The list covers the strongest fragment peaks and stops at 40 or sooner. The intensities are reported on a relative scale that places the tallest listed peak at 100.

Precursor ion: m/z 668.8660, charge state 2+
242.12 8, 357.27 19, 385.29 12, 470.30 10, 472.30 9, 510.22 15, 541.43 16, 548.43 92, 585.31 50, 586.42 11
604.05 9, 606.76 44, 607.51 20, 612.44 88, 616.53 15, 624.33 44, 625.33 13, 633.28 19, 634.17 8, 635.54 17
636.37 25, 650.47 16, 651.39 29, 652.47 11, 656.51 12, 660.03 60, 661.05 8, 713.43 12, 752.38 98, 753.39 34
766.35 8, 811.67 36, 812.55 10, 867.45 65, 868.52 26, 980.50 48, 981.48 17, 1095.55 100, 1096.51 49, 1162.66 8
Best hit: IKDIDKNTAYR (near certain, 99%)
PTMs: none
Calculated monoisotopic mass: 1335.7147 Da
Precursor mass error: +2.1 ppm
Explained intensity: 71%
Bonds covered: 8 of 10
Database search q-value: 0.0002
Source protein: ESX-3 secretion system protein EccC3 (eccC3, P9WNA9)
Neutral mass: 1335.717 Da
Assigned peaks:
242.12 8 [b_2], 357.27 19 [b_3], 385.29 12 [none], 470.30 10 [b_4], 472.30 9 [none], 510.22 15 [y_4], 541.43 16 [none], 548.43 92 [y_9²⁺], 585.31 50 [b_5], 586.42 11 [b_5 M+1]
604.05 9 [none], 606.76 44 [none], 607.51 20 [none], 612.44 88 [y_10²⁺], 616.53 15 [none], 624.33 44 [y_5], 625.33 13 [y_5 M+1], 633.28 19 [none], 634.17 8 [none], 635.54 17 [none]
636.37 25 [none], 650.47 16 [none], 651.39 29 [none], 652.47 11 [none], 656.51 12 [none], 660.03 60 [p-H2O²⁺], 661.05 8 [none], 713.43 12 [b_6], 752.38 98 [y_6], 753.39 34 [y_6 M+1]
766.35 8 [none], 811.67 36 [none], 812.55 10 [none], 867.45 65 [y_7], 868.52 26 [y_7 M+1], 980.50 48 [y_8], 981.48 17 [none], 1095.55 100 [y_9], 1096.51 49 [y_9 M+1], 1162.66 8 [b_10]

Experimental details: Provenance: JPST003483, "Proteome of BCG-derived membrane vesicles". In terms of species, the sample is from Mycobacterium tuberculosis variant bovis BCG. The peptides result from digestion with trypsin. Instrument = LTQ Orbitrap Velos Pro. Fragment masses are of low resolution, good to about 0.5 m/z.